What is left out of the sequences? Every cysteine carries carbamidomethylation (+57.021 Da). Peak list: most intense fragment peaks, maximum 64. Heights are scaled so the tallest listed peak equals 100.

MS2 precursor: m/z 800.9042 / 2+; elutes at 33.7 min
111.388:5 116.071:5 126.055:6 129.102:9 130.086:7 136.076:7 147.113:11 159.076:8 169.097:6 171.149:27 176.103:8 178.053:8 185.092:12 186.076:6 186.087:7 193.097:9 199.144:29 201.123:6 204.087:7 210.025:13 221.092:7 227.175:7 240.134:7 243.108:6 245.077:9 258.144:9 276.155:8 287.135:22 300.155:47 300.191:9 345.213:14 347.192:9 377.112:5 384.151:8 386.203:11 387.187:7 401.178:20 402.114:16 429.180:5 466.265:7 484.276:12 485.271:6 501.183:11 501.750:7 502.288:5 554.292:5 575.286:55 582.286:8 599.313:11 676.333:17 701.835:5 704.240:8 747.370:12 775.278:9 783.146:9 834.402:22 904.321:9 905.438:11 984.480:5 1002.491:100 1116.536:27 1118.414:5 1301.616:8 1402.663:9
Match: VVTGQNPASATPMAEK
Match confidence: almost certain, 99%
Mods: none
Molecular formula: C67H113N19O24S
Matched intensity: 64%
Backbone bonds with an ion: 12 of 15
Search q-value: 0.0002
Protein: DJ-1/PfpI domain-containing protein (PLOB_00002502, A0ABN8QAI9)
Location: 206-221
Marked peaks: y1 = 147.113, y2 = 276.155, y3 = 347.192, y5 = 575.286, y6 = 676.333, y7 = 747.370, y8 = 834.402, y9 = 905.438, y10 = 1002.491, y10++ = 501.750, y11 = 1116.536, y13 = 1301.616, y14 = 1402.663, y14++ = 701.835, b2 = 199.144, b3 = 300.191, b5 = 485.271, b6 = 599.313, y1-H2O = 129.102, y1-NH3 = 130.086, y2-H2O = 258.144, y10-H2O = 984.480, b6-NH3 = 582.286, a2 = 171.149, internal-TG = 159.076, internal-PA = 169.097, internal-GQ = 186.087, internal-VT = 201.123, internal-QN = 243.108, internal-TGQ = 287.135, internal-VTGQ = 386.203, internal-TGQN = 401.178, internal-PMAE = 429.180

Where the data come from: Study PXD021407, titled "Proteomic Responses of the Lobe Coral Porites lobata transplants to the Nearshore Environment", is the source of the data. The sample was taken from Porites lobata. Digestion was done with trypsin. Setup: Q Exactive, HCD.